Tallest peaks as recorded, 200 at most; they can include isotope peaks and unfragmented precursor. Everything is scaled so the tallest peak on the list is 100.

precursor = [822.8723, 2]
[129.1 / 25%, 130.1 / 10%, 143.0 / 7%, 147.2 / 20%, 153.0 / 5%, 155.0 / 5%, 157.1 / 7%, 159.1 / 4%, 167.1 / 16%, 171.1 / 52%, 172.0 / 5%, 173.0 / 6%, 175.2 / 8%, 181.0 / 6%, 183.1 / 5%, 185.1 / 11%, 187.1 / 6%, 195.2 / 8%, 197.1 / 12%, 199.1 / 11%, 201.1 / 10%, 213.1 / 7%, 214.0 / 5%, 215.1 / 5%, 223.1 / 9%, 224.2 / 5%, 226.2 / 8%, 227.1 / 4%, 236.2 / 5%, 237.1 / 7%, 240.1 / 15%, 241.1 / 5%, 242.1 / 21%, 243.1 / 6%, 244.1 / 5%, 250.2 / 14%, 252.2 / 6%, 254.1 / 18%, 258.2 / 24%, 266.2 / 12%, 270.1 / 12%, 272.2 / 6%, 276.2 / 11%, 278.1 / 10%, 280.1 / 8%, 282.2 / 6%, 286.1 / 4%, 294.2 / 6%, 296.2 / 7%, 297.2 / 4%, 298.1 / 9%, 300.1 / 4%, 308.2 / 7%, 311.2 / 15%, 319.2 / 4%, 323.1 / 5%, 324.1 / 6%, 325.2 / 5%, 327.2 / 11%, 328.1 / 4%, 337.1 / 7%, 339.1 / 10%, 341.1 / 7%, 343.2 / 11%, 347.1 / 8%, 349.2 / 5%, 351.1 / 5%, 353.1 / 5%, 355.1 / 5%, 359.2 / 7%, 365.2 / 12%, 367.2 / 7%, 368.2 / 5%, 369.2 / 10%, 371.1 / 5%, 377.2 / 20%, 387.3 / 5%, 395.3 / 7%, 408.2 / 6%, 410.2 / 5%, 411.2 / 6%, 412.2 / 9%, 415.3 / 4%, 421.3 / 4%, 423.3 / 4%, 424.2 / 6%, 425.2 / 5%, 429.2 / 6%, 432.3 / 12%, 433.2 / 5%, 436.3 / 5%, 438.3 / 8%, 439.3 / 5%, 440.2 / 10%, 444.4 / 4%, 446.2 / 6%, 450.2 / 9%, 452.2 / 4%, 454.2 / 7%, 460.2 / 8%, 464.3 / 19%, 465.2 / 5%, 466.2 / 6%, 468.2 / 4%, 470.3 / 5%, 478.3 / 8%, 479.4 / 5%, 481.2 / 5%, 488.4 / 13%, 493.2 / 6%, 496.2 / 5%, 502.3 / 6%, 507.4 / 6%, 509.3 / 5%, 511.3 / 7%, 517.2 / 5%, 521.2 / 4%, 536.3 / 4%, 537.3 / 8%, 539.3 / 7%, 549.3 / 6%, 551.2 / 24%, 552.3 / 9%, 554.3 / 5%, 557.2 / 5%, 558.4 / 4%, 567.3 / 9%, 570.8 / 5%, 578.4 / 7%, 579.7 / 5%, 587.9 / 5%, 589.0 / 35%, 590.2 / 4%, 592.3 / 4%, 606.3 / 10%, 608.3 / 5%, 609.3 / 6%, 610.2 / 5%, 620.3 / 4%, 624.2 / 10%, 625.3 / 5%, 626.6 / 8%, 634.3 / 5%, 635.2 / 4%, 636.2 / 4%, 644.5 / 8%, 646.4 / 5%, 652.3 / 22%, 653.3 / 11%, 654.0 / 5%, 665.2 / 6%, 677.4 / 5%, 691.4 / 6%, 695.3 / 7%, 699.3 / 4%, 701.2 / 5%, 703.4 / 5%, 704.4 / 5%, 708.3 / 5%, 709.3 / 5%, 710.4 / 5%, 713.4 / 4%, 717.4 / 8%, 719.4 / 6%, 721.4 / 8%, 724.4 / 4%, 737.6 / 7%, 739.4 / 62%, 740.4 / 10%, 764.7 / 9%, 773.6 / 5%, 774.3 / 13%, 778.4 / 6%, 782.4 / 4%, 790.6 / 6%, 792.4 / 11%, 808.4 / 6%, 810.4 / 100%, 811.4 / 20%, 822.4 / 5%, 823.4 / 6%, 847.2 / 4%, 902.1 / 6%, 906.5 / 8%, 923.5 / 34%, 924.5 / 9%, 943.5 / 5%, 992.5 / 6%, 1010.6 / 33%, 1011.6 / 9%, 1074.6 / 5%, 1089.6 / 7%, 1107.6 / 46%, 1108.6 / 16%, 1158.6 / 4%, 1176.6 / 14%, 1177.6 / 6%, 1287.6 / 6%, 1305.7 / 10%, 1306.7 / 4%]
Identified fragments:
147.2 → y1
276.2 → y2
377.2 → y3
464.3 → y4
551.2 → y5
652.3 → y6
739.4 → y7
810.4 → y8
923.5 → y9
1010.6 → y10
1107.6 → y11
171.1 → b2
242.1 → b3
129.1 → y1-H2O
258.2 → y2-H2O
359.2 → y3-H2O
721.4 → y7-H2O
792.4 → y8-H2O
992.5 → y10-H2O
1176.6 → y12-H3PO4
589.0 → y12-H3PO4++
1305.7 → y13-H3PO4
717.4 → y15-H3PO4++
440.2 → b5-H3PO4
537.3 → b6-H3PO4
808.4 → b9-H3PO4
343.2 → a4
465.2 → y4 iso1
552.3 → y5 iso1
653.3 → y6 iso1
740.4 → y7 iso1
811.4 → y8 iso1
924.5 → y9 iso1
1011.6 → y10 iso1
1108.6 → y11 iso1
1177.6 → y12-H3PO4 iso1
1306.7 → y13-H3PO4 iso1
Candidate: LGAES(ph)PSIASTSSTEK (near certain)
Elemental formula: C64H110N17O31P
Mass error: +0.6 ppm
Bonds covered: 13 of 15
From protein: Plakophilin-4 (Pkp4, Q68FH0)
Neutral mass: 1643.730 Da

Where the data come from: The sample originates from Mus musculus. The measurements were made on Orbitrap Fusion Lumos. Fragments were measured at unit resolution, so match them within 0.5 m/z.